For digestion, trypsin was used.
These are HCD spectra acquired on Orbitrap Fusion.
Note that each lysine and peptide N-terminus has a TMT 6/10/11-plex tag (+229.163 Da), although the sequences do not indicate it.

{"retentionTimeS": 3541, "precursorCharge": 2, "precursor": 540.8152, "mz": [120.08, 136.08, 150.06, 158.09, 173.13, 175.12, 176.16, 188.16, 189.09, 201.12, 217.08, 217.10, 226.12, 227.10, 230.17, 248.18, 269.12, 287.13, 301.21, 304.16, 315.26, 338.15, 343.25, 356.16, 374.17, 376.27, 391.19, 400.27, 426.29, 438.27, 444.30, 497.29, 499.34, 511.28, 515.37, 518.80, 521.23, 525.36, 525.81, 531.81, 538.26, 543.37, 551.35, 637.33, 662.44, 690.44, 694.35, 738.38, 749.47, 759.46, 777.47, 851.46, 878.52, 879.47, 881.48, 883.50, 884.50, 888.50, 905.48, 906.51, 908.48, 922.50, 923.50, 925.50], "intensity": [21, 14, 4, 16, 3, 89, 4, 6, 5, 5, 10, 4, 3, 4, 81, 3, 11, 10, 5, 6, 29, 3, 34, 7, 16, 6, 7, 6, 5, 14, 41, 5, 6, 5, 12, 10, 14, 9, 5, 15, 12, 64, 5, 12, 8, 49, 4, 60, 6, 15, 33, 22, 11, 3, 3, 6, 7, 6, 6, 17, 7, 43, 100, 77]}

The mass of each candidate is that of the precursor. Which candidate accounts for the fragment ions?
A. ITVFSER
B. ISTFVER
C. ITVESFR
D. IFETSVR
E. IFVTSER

Answer: A, ITVFSER. Totals of matched b and y ions: 12 for A, 6 for B, 9 for C, 4 for D and 8 for E.

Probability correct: 99%
What each peak is: 120.08 -> Imm-F; 158.09 -> y1-NH3; 173.13 -> int TV-CO; 175.12 -> y1; 189.09 -> int SE-CO; 201.12 -> int TV; 217.08 -> int SE; 230.17 -> cleaved tag; 287.13 -> y2-NH3; 304.16 -> y2; 315.26 -> a1; 343.25 -> b1; 374.17 -> y3-NH3; 391.19 -> y3; 426.29 -> b2-H2O; 444.30 -> b2; 515.37 -> a3; 521.23 -> y4-NH3; 525.36 -> b3-H2O; 531.81 -> parent-H2O 2+; 538.26 -> y4; 543.37 -> b3; 637.33 -> y5; 662.44 -> a4; 690.44 -> b4; 738.38 -> y6; 749.47 -> a5; 759.46 -> b5-H2O; 777.47 -> b5; 878.52 -> a6; 888.50 -> b6-H2O; 906.51 -> b6